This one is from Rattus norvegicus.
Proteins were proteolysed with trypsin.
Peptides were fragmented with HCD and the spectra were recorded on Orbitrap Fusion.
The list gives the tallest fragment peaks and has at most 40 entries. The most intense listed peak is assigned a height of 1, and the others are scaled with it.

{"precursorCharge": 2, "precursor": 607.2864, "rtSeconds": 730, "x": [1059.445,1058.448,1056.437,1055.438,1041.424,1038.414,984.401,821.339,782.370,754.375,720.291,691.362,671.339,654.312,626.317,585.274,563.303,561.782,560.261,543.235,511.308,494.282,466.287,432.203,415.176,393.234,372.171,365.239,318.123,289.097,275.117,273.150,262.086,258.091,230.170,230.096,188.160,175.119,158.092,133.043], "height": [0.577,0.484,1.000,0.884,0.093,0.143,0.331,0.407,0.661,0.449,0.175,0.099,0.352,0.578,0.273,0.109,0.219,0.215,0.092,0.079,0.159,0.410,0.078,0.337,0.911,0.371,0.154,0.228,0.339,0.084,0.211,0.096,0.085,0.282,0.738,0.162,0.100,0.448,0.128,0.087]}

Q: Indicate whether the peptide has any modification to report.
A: Yes, report a TMT 6/10/11-plex tag on the N-terminus, carbamidomethylation on C3 and carbamidomethylation on C6.

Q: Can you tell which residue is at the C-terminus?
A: R = arginine.

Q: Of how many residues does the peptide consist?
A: Number of residues: 7.

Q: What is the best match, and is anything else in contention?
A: (tmt)-YTC(cam)QPC(cam)R (99%)

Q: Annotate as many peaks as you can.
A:
  133.043 C(cam) immonium
  158.092 y1-NH3
  175.119 y1
  230.096 int(PC(cam)-CO)
  230.170 whole tag
  258.091 int(PC(cam))
  262.086 int(TC(cam))
  289.097 int(C(cam)Q)
  318.123 y2-NH3
  365.239 a1
  393.234 b1
  415.176 y3-NH3
  432.203 y3
  466.287 a2
  494.282 b2
  543.235 y4-NH3
  560.261 y4
  626.317 a3
  654.312 b3
  720.291 y5
  754.375 a4
  782.370 b4
  821.339 y6

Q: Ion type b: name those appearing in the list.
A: b1, b2, b3 and b4.

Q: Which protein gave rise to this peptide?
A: Dickkopf WNT signaling pathway inhibitor 3 (Dkk3, A0ABK0L6Y5), residues 166 to 172; the same sequence is also encoded elsewhere (other genes: 1).